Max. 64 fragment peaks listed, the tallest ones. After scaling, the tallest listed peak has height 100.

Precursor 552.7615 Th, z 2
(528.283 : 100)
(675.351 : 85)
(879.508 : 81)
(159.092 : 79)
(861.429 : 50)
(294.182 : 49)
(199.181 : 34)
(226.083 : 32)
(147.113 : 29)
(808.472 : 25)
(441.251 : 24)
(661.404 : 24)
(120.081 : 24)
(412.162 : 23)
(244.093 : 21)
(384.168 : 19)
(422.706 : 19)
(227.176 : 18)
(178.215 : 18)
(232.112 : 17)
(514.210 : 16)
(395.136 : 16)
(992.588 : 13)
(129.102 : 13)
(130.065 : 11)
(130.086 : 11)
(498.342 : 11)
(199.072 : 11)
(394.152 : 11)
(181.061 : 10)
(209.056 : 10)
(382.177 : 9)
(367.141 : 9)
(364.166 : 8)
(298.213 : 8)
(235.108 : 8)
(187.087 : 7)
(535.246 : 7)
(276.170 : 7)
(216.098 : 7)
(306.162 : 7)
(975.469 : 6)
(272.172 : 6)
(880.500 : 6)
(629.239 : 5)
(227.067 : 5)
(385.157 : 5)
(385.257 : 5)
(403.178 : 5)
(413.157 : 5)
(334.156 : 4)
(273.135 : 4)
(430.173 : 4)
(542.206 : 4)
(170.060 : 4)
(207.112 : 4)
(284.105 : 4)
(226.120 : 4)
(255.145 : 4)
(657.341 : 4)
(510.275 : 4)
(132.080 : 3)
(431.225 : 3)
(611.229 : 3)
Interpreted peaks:
147.113,y1 +K
294.182,y2 +F
441.251,y3 +F
528.283,y4 +S
675.351,y5 +F
861.429,y6 +W
975.469,y7 +N
244.093,b2 +EN
430.173,b3 +W
129.102,y1-H2O
130.086,y1-NH3
276.170,y2-H2O
510.275,y4-H2O
657.341,y5-H2O
422.706,y6-NH3++
226.083,b2-H2O
227.067,b2-NH3
412.162,b3-H2O
216.098,a2
207.112,int. FS-CO
235.108,int. FS
306.162,int. WF-CO
334.156,int. WF
364.166,int. FSF-H2O
382.177,int. FSF
120.081,immonium F
159.092,immonium W
Interpretation: ENWFSFFK
Certainty: 99%
Other possibilities: -
Monoisotopic mass: 1103.5076 Da | Error: +0.7 ppm | Backbone bonds with an ion: 7 of 7 | Protein's organism: Macaca mulatta | Measured neutral mass: 1103.508 Da | Cleavage: one end was not made by the enzyme | Order taken from the database: none

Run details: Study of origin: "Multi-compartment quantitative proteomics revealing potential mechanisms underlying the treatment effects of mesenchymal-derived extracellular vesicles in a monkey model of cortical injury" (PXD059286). Organism of origin: Macaca mulatta. Experimental condition: material: depleted plasma; health: cortical injury of primary motor cortex; time: 14 days after injury (before second infusion). Digestion: trypsin. Instrument: Orbitrap Fusion Lumos, HCD.